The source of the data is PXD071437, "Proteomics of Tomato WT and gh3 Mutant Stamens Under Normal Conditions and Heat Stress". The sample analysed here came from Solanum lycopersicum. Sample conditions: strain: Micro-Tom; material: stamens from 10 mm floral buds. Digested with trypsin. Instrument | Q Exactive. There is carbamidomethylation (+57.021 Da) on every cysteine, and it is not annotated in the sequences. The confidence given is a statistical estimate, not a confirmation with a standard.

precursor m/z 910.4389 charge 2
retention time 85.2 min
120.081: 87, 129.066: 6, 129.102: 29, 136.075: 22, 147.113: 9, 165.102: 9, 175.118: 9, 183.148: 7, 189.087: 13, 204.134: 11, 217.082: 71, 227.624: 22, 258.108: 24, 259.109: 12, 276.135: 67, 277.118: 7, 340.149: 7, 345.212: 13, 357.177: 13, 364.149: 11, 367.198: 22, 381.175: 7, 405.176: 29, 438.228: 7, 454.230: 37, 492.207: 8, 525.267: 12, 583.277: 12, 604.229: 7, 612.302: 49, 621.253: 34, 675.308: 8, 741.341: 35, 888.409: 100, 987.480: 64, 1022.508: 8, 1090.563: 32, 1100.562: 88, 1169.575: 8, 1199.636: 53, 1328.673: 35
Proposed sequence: SEFQEVLVFESASYGK
Conf.: almost certain
Close rivals: -
PTMs: none
Molecular formula: C83H122N18O28
Calculated monoisotopic mass: 1818.8676 Da
Precursor error: -2.4 ppm
Share of listed intensity explained: 86%
Bonds covered: 14 of 15
From protein: spermidine synthase (SPM1, Q7XBB3)
Residues: 83-98
Protein's organism: Solanum lycopersicum
Neutral mass: 1818.863 Da
Residues whose order the peaks leave open: S1-E2
Ion assignments:
- y8, 888.409
- y10, 1100.562
- immonium F, 120.081
- b2, 217.082
- int. FQ, 276.135
- y9, 987.480
- y11, 1199.636
- y6, 612.302
- y4, 454.230
- y7, 741.341
- y12, 1328.673
- b5, 621.253
- int. EFQ, 405.176
- y1-H2O, 129.102
- int. QE, 258.108
- immonium Y, 136.075
- y3, 367.198
- a2, 189.087
- int. QEV, 357.177
- y5, 525.267
- int. EF-H2O, 259.109
- y2, 204.134
- b3, 364.149
- y1, 147.113
- b4, 492.207
- b5-NH3, 604.229
- int. EF, 277.118